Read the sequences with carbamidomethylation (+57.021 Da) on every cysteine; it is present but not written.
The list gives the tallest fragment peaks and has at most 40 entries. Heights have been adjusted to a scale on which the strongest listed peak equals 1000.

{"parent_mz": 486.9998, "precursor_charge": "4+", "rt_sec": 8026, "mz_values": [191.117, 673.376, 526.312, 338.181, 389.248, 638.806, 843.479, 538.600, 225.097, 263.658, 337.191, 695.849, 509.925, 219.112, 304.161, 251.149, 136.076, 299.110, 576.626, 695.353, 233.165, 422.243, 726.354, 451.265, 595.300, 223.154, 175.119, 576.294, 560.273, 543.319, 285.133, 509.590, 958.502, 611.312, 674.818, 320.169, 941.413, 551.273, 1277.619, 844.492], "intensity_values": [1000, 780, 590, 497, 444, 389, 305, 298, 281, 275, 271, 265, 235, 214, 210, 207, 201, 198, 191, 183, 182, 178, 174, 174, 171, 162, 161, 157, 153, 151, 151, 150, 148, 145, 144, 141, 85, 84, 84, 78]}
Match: AFLSHISACDGIFHLTR (99%)
Molecular formula: C87H133N25O24S
Mass error: +1.3 ppm
Intensity explained: 81%
Cleavages seen: 12 of 16
Source protein: Obg-like ATPase 1 (OLA1, Q9NTK5)
Protein positions: 109-125
Protein's organism: Homo sapiens
Interpreted peaks: 175.119 = y1, 389.248 = y3, 526.312 = y4, 263.658 = y4^2+, 673.376 = y5, 337.191 = y5^2+, 843.479 = y7, 422.243 = y7^2+, 958.502 = y8, 320.169 = y8^3+, 595.300 = y10^2+, 638.806 = y11^2+, 695.353 = y12^2+, 509.590 = y13^3+, 538.600 = y14^3+, 576.294 = y15^3+, 219.112 = b2, 191.117 = a2, 223.154 = internal HI-28, 225.097 = internal SH, 251.149 = internal HI, 285.133 = internal FH, 338.181 = internal LSH, 451.265 = internal LSHI, 509.925 = y13^3+ iso1, 576.626 = y15^3+ iso1, 695.849 = y12^2+ iso1

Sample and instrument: Sample origin: Homo sapiens. Conditions of this sample: strain: K562; treatment: none (nuclear proteome); extract: nuclear extract, FASP digest; method: label-free, SAX fractionation; fraction: SAX pH 5. Fragmentation was done with HCD.